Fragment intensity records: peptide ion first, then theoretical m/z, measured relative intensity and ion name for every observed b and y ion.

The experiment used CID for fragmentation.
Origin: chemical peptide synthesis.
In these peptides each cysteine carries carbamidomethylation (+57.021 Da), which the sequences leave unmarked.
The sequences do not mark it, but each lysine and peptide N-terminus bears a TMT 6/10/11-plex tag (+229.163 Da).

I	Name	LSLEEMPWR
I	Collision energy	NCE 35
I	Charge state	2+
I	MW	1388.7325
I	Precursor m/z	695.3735
Ion m/z | abundance | Ion
343.25 | 23 | b1
424.19 | 2 | y6++
430.29 | 14 | b2
458.25 | 15 | y3
524.25 | 2 | y8++
543.37 | 13 | b3
589.29 | 92 | y4
672.41 | 66 | b4
718.33 | 33 | y5
801.46 | 100 | b5
847.38 | 11 | y6
932.50 | 63 | b6
960.46 | 13 | y7
1029.55 | 5 | b7
1047.49 | 44 | y8
1215.63 | 13 | b8
$$$$

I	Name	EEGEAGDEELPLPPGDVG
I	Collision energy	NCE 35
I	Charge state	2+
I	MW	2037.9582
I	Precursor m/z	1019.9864
Ion m/z | abundance | Ion
444.21 | 2 | y5
541.26 | 100 | y6
674.32 | 2 | b4
745.36 | 2 | b5
751.40 | 32 | y8
802.38 | 1 | b6
864.48 | 16 | y9
917.40 | 6 | b7
993.53 | 3 | y10
1046.45 | 2 | b8
1122.57 | 1 | y11
1175.49 | 14 | b9
1288.57 | 39 | b10
1294.62 | 1 | y13
1365.65 | 1 | y14
1498.71 | 89 | b12
$$$$

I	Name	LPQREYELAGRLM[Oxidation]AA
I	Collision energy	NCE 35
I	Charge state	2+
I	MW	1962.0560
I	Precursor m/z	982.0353
Ion m/z | abundance | Ion
343.25 | 31 | b1
440.31 | 1 | b2
555.78 | 1 | y10++
568.37 | 8 | b3
573.31 | 5 | b7++
577.31 | 2 | y5
629.85 | 4 | b8++
634.33 | 4 | y6
665.37 | 7 | b9++
693.88 | 8 | b10++
698.36 | 2 | y12++
705.37 | 5 | y7
724.47 | 13 | b4
762.39 | 4 | y13++
771.93 | 67 | b11++
810.91 | 11 | y14++
818.46 | 42 | y8
828.48 | 14 | b12++
853.51 | 42 | b5
901.99 | 12 | b13++
937.51 | 11 | b14++
947.50 | 11 | y9
1016.57 | 12 | b6
1110.56 | 19 | y10
1145.62 | 100 | b7
1239.60 | 9 | y11
1258.70 | 11 | b8
1329.74 | 18 | b9
1386.76 | 7 | b10
1395.70 | 1 | y12
1523.76 | 1 | y13
1542.86 | 2 | b11
1620.82 | 4 | y14
$$$$

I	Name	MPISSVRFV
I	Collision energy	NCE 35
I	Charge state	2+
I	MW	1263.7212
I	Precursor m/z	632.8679
Ion m/z | abundance | Ion
265.15 | 2 | y2
361.21 | 44 | b1
404.24 | 4 | y7++
421.26 | 1 | y3
458.26 | 2 | b2
500.79 | 26 | b7++
520.32 | 2 | y4
571.35 | 8 | b3
574.33 | 9 | b8++
607.36 | 2 | y5
658.38 | 5 | b4
694.39 | 6 | y6
745.41 | 8 | b5
807.47 | 2 | y7
844.48 | 7 | b6
904.53 | 100 | y8
$$$$

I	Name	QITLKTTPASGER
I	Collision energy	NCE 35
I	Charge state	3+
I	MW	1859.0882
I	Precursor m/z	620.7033
Ion m/z | abundance | Ion
175.12 | 2 | y1
358.23 | 28 | b1
359.18 | 5 | y7++
361.18 | 3 | y3
409.70 | 1 | y8++
448.22 | 4 | y4
471.31 | 13 | b2
519.25 | 2 | y5
521.85 | 42 | b5++
572.36 | 43 | b3
588.33 | 18 | y9++
616.30 | 7 | y6
622.90 | 10 | b7++
644.87 | 10 | y10++
671.43 | 3 | b8++
685.44 | 8 | b4
695.40 | 41 | y11++
706.95 | 27 | b9++
717.35 | 11 | y7
750.46 | 22 | b10++
751.94 | 65 | y12++
778.97 | 17 | b11++
818.40 | 19 | y8
843.50 | 100 | b12++
1042.70 | 1 | b5
1175.66 | 2 | y9
1244.80 | 2 | b7
$$$$

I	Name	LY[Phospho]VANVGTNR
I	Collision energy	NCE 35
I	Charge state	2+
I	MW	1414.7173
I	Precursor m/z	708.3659
Ion m/z | abundance | Ion
289.16 | 3 | y2
343.25 | 13 | b1
390.21 | 4 | y3
447.23 | 29 | y4
546.30 | 19 | y5
586.28 | 13 | b2
660.34 | 100 | y6
685.35 | 21 | b3
731.38 | 14 | y7
756.39 | 17 | b4
830.45 | 12 | y8
870.43 | 36 | b5
969.50 | 42 | b6
1026.52 | 9 | b7
1073.48 | 16 | y9
1127.57 | 1 | b8
1241.61 | 13 | b9
$$$$

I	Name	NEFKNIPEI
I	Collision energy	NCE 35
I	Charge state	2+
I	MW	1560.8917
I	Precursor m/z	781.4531
Ion m/z | abundance | Ion
344.21 | 2 | b1
358.20 | 6 | y3
473.26 | 5 | b2
489.29 | 5 | b4++
546.32 | 56 | b5++
602.86 | 100 | b6++
620.32 | 2 | b3
651.38 | 5 | b7++
715.91 | 27 | b8++
942.58 | 2 | y6
977.58 | 2 | b4
1089.65 | 5 | y7
1091.62 | 7 | b5
1204.71 | 18 | b6
1218.69 | 1 | y8
$$$$

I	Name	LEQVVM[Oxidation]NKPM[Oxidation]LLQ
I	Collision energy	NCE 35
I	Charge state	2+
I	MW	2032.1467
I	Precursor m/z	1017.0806
Ion m/z | abundance | Ion
343.25 | 3 | b1
472.30 | 8 | b2
600.36 | 10 | b3
617.33 | 8 | y5
618.34 | 3 | y8++
699.42 | 13 | b4
708.92 | 13 | b8++
757.44 | 5 | b9++
798.49 | 18 | b5
830.96 | 6 | b10++
887.50 | 24 | b11++
944.05 | 100 | b12++
945.53 | 16 | b6
974.59 | 5 | y6
1059.57 | 5 | b7
1088.63 | 6 | y7
1235.67 | 5 | y8
1334.74 | 5 | y9
1416.83 | 21 | b8
1433.81 | 2 | y10
1561.86 | 2 | y11
$$$$

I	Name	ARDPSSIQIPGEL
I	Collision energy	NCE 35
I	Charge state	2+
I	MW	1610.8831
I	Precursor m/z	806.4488
Ion m/z | abundance | Ion
261.14 | 2 | y2
301.21 | 3 | b1
318.17 | 2 | y3
415.22 | 58 | y4
457.31 | 2 | b2
478.77 | 2 | b7++
528.30 | 16 | y5
542.80 | 49 | b8++
572.34 | 66 | b3
599.34 | 74 | b9++
647.87 | 11 | b10++
656.36 | 11 | y6
669.39 | 2 | b4
676.38 | 9 | b11++
740.90 | 73 | b12++
756.42 | 10 | b5
769.45 | 11 | y7
843.45 | 3 | b6
943.51 | 1 | y9
956.54 | 9 | b7
1040.56 | 48 | y10
1084.59 | 17 | b8
1155.59 | 1 | y11
1197.68 | 100 | b9
1311.69 | 2 | y12
$$$$

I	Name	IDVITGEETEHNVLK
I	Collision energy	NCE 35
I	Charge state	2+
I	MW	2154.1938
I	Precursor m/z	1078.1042
Ion m/z | abundance | Ion
343.25 | 16 | b1
376.28 | 37 | y1
458.28 | 100 | b2
489.36 | 38 | y2
535.31 | 1 | y7++
557.35 | 57 | b3
588.43 | 13 | y3
670.43 | 58 | b4
702.47 | 31 | y4
727.37 | 15 | b11++
743.39 | 3 | y11++
771.48 | 26 | b5
784.39 | 28 | b12++
799.93 | 3 | y12++
828.50 | 14 | b6
833.93 | 19 | b13++
839.53 | 48 | y5
849.47 | 11 | y13++
890.47 | 8 | b14++
906.98 | 14 | y14++
957.55 | 42 | b7
968.57 | 21 | y6
1086.59 | 13 | b8
1187.64 | 15 | b9
1198.66 | 25 | y8
1316.68 | 40 | b10
1327.71 | 14 | y9
1384.73 | 49 | y10
1453.74 | 15 | b11
1485.77 | 57 | y11
1567.78 | 18 | b12
1598.86 | 20 | y12
1666.85 | 16 | b13
1697.93 | 31 | y13
1779.93 | 23 | b14
1812.95 | 14 | y14
$$$$

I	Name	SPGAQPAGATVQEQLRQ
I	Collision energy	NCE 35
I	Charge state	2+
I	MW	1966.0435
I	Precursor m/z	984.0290
Ion m/z | abundance | Ion
303.18 | 1 | y2
317.20 | 11 | b1
416.26 | 2 | y3
471.28 | 5 | b3
542.31 | 13 | b4
544.32 | 8 | y4
649.35 | 2 | y12++
670.37 | 41 | b5
673.36 | 4 | y5
767.42 | 2 | b6
801.42 | 8 | y6
825.93 | 44 | y16++
838.46 | 8 | b7
895.48 | 4 | b8
900.49 | 6 | y7
910.99 | 16 | b16++
966.52 | 9 | b9
1001.54 | 12 | y8
1067.57 | 4 | b10
1072.57 | 5 | y9
1129.60 | 16 | y10
1166.64 | 6 | b11
1200.63 | 5 | y11
1294.70 | 4 | b12
1297.69 | 100 | y12
1423.74 | 6 | b13
1425.74 | 8 | y13
1496.78 | 3 | y14
1551.80 | 2 | b14
1553.80 | 3 | y15
1650.86 | 35 | y16
1664.88 | 1 | b15
$$$$

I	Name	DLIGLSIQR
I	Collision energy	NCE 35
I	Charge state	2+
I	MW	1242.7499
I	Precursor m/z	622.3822
Ion m/z | abundance | Ion
175.12 | 4 | y1
252.15 | 3 | y4++
303.18 | 5 | y2
345.20 | 93 | b1
416.26 | 8 | y3
458.28 | 74 | b2
503.29 | 20 | y4
571.37 | 85 | b3
616.38 | 6 | y5
628.39 | 43 | b4
673.40 | 100 | y6
741.47 | 59 | b5
786.48 | 67 | y7
828.50 | 71 | b6
899.57 | 94 | y8
941.59 | 20 | b7
1069.65 | 40 | b8
$$$$

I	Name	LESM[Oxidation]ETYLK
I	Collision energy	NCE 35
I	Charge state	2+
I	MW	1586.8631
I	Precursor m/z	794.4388
Ion m/z | abundance | Ion
343.25 | 26 | b1
376.28 | 51 | y1
377.24 | 6 | y4++
472.30 | 56 | b2
489.36 | 37 | y2
558.79 | 2 | y7++
559.33 | 21 | b3
652.42 | 29 | y3
706.36 | 7 | b4
753.47 | 100 | y4
835.41 | 19 | b5
882.51 | 22 | y5
936.45 | 9 | b6
1029.55 | 6 | y6
1099.52 | 14 | b7
1116.58 | 23 | y7
1212.60 | 22 | b8
1245.62 | 17 | y8
$$$$